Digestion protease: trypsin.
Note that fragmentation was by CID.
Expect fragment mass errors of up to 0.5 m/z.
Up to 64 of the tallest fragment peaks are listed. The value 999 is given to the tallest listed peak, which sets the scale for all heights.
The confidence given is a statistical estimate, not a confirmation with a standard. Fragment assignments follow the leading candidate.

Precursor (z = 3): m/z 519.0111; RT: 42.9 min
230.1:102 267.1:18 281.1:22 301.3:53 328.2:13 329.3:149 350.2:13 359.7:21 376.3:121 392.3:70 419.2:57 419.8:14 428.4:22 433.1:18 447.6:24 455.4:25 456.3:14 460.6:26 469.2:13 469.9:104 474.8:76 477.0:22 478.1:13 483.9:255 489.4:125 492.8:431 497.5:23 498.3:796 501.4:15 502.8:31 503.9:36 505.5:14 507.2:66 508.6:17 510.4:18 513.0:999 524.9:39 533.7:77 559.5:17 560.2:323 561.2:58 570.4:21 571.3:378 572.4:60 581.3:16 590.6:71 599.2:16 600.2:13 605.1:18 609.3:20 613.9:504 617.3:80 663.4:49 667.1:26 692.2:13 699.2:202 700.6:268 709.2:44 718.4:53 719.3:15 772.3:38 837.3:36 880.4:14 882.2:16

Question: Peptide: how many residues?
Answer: It contains 8 residues.

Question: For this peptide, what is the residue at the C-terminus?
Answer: Lysine, symbol K.

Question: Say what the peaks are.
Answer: a(1) = 301.3; b(1) = 329.3; y(1) = 376.3; b(3)^2+ = 392.3; y(2) = 489.4; b(5)^2+ = 498.3; prec-H2O^3+ = 513.0; y(3) = 560.2; y(3) iso1 = 561.2; b(7)^2+ = 590.6; y(7)^2+ = 613.9

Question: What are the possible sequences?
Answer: [TMT6plex]-VPK[TMT6plex]PDALK[TMT6plex]
Probability correct: 98%
Other possibilities: -

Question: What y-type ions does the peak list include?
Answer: y1, y2, y3 and y7.

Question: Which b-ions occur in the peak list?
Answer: b1, b3, b5 and b7.

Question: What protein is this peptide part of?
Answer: Protein PRRC2A (Prrc2a, Q7TSC1), residues 977 to 984.